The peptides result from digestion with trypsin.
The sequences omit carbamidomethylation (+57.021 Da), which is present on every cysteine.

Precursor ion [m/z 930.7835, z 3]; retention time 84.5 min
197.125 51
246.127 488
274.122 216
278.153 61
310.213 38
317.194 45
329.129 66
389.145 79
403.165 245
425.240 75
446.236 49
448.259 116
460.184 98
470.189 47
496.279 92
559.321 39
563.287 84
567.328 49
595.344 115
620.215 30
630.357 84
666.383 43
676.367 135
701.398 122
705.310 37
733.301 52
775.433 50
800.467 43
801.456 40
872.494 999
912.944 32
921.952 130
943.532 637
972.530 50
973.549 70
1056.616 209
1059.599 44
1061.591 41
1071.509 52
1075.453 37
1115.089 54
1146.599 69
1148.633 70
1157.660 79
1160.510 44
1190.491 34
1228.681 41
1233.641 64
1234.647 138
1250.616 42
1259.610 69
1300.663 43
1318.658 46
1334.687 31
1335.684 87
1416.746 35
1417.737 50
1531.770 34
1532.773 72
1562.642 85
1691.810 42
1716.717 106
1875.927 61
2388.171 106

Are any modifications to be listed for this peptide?
None.

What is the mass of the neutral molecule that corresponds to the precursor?
It is 2789.329 Da, since (m/z − 1.00728) × 3 gives that value.

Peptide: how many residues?
Its length is 25 residues.

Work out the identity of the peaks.
y2 278.153, y4 448.259, y5 563.287, y6 676.367, y7 775.433, y8 872.494, y9 943.532, y10 1056.616, y11 1157.660, y12 1228.681, y22 2388.171, b2 274.122, b3 403.165, b5 620.215, b6 733.301, b9 1075.453, b10 1190.491, b13 1562.642, y23-NH3++ 1250.616, b15-H2O 1716.717, a2 246.127, a6 705.310, internal-PVI 310.213, internal-PVID 425.240, internal-LECG 460.184, internal-PVIDA 496.279, internal-PVIDAV 595.344

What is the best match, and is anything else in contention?
CLECGIDNLDKEDATIAPVIDAVMK
Posterior probability: 99%
Other contenders: none in contention